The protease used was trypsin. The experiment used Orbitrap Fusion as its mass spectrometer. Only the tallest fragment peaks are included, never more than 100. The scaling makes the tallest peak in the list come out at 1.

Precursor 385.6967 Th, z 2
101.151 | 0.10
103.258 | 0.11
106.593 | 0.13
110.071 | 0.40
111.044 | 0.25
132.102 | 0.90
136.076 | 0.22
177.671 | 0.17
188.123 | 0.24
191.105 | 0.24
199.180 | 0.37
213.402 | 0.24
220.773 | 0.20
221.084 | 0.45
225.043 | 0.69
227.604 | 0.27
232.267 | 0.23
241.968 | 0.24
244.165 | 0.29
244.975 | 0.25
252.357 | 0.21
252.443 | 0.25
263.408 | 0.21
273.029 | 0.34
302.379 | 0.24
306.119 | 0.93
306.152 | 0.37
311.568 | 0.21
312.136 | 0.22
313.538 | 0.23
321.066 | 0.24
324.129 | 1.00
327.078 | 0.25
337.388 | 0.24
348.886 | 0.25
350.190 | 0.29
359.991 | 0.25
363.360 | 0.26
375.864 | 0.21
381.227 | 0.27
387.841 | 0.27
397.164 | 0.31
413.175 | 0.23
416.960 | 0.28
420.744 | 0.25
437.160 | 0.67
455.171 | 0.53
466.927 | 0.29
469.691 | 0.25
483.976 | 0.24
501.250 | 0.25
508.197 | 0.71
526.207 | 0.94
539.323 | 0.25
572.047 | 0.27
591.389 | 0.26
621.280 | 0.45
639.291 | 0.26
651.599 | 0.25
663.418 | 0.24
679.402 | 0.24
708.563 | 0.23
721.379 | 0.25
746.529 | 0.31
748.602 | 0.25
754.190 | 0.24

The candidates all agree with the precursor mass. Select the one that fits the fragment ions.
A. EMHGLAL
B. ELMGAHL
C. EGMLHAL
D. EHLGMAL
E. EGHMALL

E, EGHMALL. Matched b and y ions stand at 3 for A, 2 for B, 2 for C, 2 for D and 5 for E.

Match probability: 98%
Annotation: imm(H) 110.071; y1 132.102; b3-H2O 306.119; b3 324.129; int. GHMA 397.164; b4-H2O 437.160; b4 455.171; b5-H2O 508.197; b5 526.207; b6-H2O 621.280; b6 639.291